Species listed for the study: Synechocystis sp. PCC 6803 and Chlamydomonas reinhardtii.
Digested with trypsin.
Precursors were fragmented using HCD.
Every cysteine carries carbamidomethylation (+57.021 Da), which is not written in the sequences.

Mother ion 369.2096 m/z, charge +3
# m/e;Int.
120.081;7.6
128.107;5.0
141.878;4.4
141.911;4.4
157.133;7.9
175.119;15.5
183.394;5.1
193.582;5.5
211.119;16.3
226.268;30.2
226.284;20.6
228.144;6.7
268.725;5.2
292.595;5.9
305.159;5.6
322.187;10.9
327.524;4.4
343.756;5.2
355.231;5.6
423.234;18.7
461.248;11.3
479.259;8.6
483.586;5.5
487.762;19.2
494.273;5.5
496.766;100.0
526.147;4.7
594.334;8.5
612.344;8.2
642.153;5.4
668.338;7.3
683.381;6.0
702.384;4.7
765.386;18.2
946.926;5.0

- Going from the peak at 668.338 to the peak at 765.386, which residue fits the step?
  A gap of 97.048 fits proline (P), residue mass 97.053.

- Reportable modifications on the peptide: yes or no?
  No modification to report.

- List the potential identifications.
  1) LARPSSATFR | 99%

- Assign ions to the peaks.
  [(175.12, "y1"), (322.19, "y2"), (423.23, "y3"), (494.27, "y4"), (668.34, "y6"), (765.39, "y7"), (461.25, "y8 2+"), (496.77, "y9 2+"), (612.34, "b6"), (683.38, "b7"), (305.16, "y2-NH3"), (487.76, "y9-H2O 2+"), (594.33, "b6-H2O"), (157.13, "a2"), (228.14, "int(AR)"), (120.08, "Imm-F")]

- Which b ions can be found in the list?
  b6 and b7.

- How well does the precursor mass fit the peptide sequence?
  The error is +2.7 ppm relative to the theoretical m/z of 369.2086.